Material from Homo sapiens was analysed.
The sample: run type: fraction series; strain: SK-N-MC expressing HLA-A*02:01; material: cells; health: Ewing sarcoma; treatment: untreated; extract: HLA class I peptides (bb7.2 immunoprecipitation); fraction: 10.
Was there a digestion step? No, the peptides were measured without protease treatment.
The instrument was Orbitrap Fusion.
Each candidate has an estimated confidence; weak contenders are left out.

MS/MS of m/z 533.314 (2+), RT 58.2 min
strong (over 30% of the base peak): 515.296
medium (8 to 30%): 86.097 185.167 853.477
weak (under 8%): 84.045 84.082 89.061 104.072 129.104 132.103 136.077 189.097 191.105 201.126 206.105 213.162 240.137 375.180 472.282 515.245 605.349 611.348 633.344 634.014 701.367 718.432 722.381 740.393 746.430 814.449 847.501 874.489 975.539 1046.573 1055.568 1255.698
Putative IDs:
1. VIIEKTYSL	0.99
Modified residues: none | Theoretical neutral mass: 1064.6118 Da | Explained intensity: 30% | Source protein: Protein PAT1 homolog 1 (PATL1, Q86TB9) | Position in protein: 524-532 | Residues whose order the peaks leave open: V1-I2, K5-Y7
Ion assignments:
132.103	y1
611.348	y5
740.393	y6
853.477	y7
213.162	b2
847.501	b7
201.126	y2-H2O
722.381	y6-H2O
185.167	a2
472.282	int. IEKT
84.045	Imm-E-H2O
84.082	Imm-K-NH3
86.097	Imm-L/I
136.077	Imm-Y